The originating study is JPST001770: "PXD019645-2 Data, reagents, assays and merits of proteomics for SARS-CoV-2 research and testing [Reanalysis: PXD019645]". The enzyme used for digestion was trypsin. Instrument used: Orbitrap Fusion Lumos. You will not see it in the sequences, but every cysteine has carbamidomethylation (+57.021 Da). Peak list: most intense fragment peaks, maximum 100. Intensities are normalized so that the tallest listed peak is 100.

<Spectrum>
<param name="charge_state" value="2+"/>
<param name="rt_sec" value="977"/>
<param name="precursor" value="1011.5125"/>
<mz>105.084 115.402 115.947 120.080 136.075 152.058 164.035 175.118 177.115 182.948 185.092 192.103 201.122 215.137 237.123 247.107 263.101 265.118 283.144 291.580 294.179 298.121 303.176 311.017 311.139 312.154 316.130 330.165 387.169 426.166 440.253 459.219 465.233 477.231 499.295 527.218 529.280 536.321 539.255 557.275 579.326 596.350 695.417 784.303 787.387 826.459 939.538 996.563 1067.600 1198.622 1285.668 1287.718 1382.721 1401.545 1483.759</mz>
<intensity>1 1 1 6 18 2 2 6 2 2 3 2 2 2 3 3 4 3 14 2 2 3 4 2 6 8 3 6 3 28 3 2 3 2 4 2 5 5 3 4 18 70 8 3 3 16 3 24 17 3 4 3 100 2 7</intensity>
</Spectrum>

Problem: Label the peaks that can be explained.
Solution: 175.118 is y(1) +R, 303.176 is y(2) +Q, 499.295 is y(4) +PV, 596.350 is y(5) +P, 695.417 is y(6) +V, 826.459 is y(7) +M, 939.538 is y(8) +I, 996.563 is y(9) +G, 1067.600 is y(10) +A, 1285.668 is y(12) +SM, 1382.721 is y(13) +P, 1483.759 is y(14) +T, 311.139 is b(2) +YF, 426.166 is b(3) +D, 539.255 is b(4) +L, 579.326 is y(5)-NH3, 283.144 is a(2), 185.092 is int PS, 215.137 is int LT, 263.101 is int FD, 294.179 is int VPP, 298.121 is int PSM-H2O, 312.154 is int DLT-H2O, 316.130 is int PSM, 330.165 is int DLT, 387.169 is int PSMA, 477.231 is int FDLT, 557.275 is int PSMAGI, 120.080 is F immonium, 136.075 is Y immonium

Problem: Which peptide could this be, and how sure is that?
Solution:
- YFDLTPSMAGIMVPPVQR, 0.99

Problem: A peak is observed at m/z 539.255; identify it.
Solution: m/z 539.255 = b(4); the first 4 residues (YFDL), charge 1+.

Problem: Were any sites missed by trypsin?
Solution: No, none.

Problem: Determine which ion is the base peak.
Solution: The ion at m/z 1382.721 is y(13), corresponding to the last 13 residues (PSMAGIMVPPVQR), charge 1+.